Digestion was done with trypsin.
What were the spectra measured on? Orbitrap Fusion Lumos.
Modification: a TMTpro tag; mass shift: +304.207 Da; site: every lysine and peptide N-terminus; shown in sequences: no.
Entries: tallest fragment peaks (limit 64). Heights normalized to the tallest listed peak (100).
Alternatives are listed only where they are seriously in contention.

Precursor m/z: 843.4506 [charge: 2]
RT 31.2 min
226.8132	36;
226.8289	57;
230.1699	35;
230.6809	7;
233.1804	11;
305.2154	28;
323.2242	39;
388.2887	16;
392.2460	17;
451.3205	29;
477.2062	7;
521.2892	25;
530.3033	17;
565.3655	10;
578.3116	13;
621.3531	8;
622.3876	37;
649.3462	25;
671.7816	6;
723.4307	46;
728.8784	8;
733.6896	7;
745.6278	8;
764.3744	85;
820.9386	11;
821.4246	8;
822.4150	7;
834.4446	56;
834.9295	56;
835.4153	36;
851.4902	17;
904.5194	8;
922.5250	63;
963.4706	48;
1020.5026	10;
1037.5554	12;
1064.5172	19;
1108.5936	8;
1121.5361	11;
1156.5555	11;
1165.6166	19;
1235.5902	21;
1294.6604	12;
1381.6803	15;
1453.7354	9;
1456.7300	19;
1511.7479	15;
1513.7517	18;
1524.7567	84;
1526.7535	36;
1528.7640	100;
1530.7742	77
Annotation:
305.2154: cleaved tag
392.2460: b1
451.3205: y1
521.2892: b2
565.3655: y2
578.3116: b3
621.3531: a4
622.3876: y3
649.3462: b4
723.4307: y4
764.3744: b5
834.4446: precursor-H2O 2+
834.9295: precursor-NH3 2+
835.4153: b6
851.4902: y5
904.5194: y6-H2O
922.5250: y6
963.4706: b7
1037.5554: y7
1064.5172: b8
1108.5936: y8
1121.5361: b9
1165.6166: y9
1235.5902: b10
1294.6604: y10
Proposed sequence: SEGADAQTGNK
How sure: almost certain
Could also be: none close
Elemental formula: C57[13C]14H118N16[15N]4O26
Theoretical neutral mass: 1684.8877 Da
Error: -0.6 ppm
Explained intensity: 51%
Observed mass: 1684.887 Da
Cleavage: one end was not made by the enzyme
Order not fixed by the main ion series: none